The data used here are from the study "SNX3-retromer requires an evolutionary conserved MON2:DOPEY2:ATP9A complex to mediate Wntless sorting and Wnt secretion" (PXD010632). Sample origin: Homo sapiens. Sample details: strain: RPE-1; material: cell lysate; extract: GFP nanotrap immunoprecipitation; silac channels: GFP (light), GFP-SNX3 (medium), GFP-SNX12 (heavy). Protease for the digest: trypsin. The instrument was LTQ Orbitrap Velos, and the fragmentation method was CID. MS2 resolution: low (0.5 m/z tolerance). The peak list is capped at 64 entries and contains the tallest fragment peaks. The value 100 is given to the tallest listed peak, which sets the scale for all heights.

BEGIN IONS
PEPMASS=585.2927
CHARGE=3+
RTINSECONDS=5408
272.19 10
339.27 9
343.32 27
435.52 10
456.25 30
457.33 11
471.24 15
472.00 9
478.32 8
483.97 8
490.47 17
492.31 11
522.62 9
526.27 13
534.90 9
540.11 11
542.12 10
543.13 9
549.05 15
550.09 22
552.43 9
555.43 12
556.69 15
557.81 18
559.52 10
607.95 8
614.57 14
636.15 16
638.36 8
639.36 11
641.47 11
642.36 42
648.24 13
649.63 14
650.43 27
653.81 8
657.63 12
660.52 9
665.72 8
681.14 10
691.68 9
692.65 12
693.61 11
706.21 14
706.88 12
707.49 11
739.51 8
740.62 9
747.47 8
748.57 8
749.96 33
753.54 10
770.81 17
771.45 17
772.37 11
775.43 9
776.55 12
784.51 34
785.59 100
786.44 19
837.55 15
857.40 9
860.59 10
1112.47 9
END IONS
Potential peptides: {"ALANM(+15.99)HESLEWLASR(+10.01)": "almost certain"}
PTMs: oxidation on M5 and a heavy SILAC label on R15 | Precursor error: +4.0 ppm | Matched intensity: 34% | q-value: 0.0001 | Protein's organism: Homo sapiens | Stretches of unproven order: A1-A3, N4-L9, S14-R15
What each peak is: 272.19 -> y(2) | 343.32 -> y(3) | 456.25 -> y(4) | 457.33 -> y(4)+i | 492.31 -> b(9)²⁺ | 556.69 -> b(10)²⁺ | 642.36 -> y(5) | 749.96 -> y(12)²⁺ | 771.45 -> y(6) | 776.55 -> b(14)-H2O²⁺ or y(13)-H2O²⁺ | 785.59 -> y(13)²⁺ or b(14)²⁺ | 1112.47 -> b(10)